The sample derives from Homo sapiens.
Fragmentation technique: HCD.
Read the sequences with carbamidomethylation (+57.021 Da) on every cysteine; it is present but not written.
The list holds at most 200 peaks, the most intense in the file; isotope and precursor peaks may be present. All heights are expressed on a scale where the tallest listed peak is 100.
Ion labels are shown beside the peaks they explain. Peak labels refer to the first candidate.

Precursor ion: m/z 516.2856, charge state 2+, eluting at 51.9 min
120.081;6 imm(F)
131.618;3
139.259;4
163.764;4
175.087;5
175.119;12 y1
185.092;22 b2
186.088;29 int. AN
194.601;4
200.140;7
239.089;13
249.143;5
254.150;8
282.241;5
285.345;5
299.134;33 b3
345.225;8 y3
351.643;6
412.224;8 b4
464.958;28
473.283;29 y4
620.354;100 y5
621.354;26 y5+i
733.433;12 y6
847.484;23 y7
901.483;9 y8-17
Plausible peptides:
1. (ac)-AANIFQGIR: 99%
PTMs: acetylation on the N-terminus
Intensity explained: 77%
Backbone bonds with an ion: 6 of 8
Organism: Homo sapiens
Measured neutral mass: 1030.557 Da
Stretches of unproven order: A1-A2, G7-I8